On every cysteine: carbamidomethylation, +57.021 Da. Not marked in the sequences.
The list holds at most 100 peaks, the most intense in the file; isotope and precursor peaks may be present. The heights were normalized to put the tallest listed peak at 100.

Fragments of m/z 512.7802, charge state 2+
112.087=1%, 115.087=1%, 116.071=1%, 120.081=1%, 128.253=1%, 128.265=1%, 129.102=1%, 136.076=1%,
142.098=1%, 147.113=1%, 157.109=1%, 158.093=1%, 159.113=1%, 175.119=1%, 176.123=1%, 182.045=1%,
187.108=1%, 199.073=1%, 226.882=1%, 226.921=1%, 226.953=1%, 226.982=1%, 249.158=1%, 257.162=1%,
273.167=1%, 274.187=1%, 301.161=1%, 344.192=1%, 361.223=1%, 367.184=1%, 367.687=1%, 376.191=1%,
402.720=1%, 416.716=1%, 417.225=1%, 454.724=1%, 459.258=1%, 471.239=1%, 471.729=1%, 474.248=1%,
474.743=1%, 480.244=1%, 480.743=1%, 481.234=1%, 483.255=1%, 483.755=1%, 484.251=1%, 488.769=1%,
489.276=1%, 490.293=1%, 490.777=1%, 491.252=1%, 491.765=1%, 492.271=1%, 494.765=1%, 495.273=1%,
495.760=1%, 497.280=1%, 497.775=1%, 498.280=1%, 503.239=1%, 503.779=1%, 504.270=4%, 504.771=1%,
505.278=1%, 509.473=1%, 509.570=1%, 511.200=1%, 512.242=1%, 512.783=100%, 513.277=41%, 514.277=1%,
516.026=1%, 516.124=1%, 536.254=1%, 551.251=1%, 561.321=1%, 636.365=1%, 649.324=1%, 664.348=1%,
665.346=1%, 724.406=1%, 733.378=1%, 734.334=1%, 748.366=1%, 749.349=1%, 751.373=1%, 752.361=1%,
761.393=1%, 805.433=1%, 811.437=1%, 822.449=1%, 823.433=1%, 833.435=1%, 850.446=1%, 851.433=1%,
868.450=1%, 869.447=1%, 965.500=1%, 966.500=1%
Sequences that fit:
1) RGSYSLSVR - 99%
Modifications: none | Monoisotopic mass: 1023.5461 Da | Mass error: -0.3 ppm | Bond coverage: 7 of 8 | Measured neutral mass: 1023.546 Da | Order not fixed by the main ion series: Y4-S5
Identified fragments:
175.12  y1
274.19  y2
361.22  y3
724.41  y6
811.44  y7
868.45  y8
301.16  b3
551.25  b5
664.35  b6
751.37  b7
376.19  b7++
850.45  b8
157.11  y1-H2O
158.09  y1-NH3
257.16  y2-NH3
344.19  y3-NH3
851.43  y8-NH3
733.38  b7-H2O
734.33  b7-NH3
367.18  b7-H2O++
416.72  b8-H2O++
273.17  a3
822.45  a8
503.78  precursor-H2O++
504.27  precursor-NH3++
512.78  precursor++
159.11  int(SV-CO)
187.11  int(SV)
112.09  immonium R-NH3
136.08  immonium Y
176.12  y1 13C
367.69  b7-H2O++ 13C
504.77  precursor-NH3++ 13C
665.35  b6 13C
869.45  y8 13C

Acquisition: Sample conditions: run type: standard. Fragmentation: HCD. No biological sample was used; the peptides were synthesised.